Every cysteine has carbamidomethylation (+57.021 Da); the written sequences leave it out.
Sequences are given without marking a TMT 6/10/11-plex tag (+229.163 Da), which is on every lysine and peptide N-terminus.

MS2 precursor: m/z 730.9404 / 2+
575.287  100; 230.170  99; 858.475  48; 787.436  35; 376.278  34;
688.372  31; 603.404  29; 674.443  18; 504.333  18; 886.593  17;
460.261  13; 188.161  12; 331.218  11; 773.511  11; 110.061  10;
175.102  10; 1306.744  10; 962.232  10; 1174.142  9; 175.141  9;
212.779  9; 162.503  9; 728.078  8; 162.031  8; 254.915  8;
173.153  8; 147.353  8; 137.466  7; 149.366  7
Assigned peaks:
ion	m/z
y1 +K	376.278
y2 +Q	504.333
y3 +V	603.404
y4 +A	674.443
y5 +V	773.511
y6 +I	886.593
b1 +T	331.218
b2 +E	460.261
b3 +D	575.287
b4 +I	688.372
b5 +V	787.436
b6 +A	858.475
whole tag	230.170
Best match: TEDIVAVQK
Match confidence: 0.99
Calculated monoisotopic mass: 1459.8652 Da
Error: +0.7 ppm
Explained intensity: 77%
Backbone bonds with an ion: 8 of 8
Protein match: Neprilysin (MME, P08473)
Residues: 127-135
Neutral mass: 1459.866 Da
Order not fixed by the main ion series: none

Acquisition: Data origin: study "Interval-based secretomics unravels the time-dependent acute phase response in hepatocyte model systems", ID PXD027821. The sample was sourced from Homo sapiens. Recorded for this sample: material: secretome (cell culture supernatant). The peptides result from digestion with trypsin. The mass spectrometer used for acquisition was Q Exactive.